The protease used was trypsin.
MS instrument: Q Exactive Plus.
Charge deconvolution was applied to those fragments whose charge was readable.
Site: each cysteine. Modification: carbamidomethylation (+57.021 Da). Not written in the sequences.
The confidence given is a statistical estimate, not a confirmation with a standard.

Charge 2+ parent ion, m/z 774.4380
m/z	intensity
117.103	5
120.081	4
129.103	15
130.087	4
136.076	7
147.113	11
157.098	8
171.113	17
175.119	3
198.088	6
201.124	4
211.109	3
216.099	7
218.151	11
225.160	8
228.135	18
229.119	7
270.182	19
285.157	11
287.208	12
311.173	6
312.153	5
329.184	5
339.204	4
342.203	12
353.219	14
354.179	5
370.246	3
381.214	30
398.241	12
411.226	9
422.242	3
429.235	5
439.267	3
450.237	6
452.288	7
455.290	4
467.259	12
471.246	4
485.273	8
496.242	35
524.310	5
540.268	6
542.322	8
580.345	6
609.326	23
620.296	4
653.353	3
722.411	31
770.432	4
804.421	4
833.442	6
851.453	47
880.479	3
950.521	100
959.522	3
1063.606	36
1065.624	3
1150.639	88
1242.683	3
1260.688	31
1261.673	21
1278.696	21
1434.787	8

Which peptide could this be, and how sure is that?
LGVQSIVELIDYAK
Chance of being right: 0.99
Next best: -

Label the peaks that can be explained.
y8 (950.52), y10 (1150.64), y7 (851.45), y9 (1063.61), y4 (496.24), y11-H2O (1260.69), y6 (722.41), y3 (381.21), y5 (609.33), y11 (1278.70), y11-NH3 (1261.67), b3 (270.18), int(VQ) (228.14), b2 (171.11), y1-H2O (129.10), b4 (398.24), int(IVE) (342.20), b5-H2O (467.26), y1 (147.11), int(GVQ) (285.16), y2 (218.15), int(GV) (157.10), b5 (485.27), y13 (1434.79), int(VE) (229.12), immonium Y (136.08), int(QS) (216.10), y7-H2O (833.44), b6-H2O (580.35), int(QSI-H2O) (311.17), int(QS-H2O) (198.09), int(SIVE) (429.24), int(QSI) (329.18), y2-NH3 (201.12), y1-NH3 (130.09), int(ELID) (471.25), int(IVEL) (455.29), a4 (370.25), int(VE-H2O) (211.11)

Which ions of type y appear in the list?
y1, y2, y3, y4, y5, y6, y7, y8, y9, y10, y11 and y13.

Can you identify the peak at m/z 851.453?
m/z 851.453 is due to y7, that is, the last 7 residues (ELIDYAK), charge 1+.

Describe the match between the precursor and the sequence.
A theoretical m/z of 774.4376 puts the error at +0.5 ppm.

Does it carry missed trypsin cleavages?
None were missed.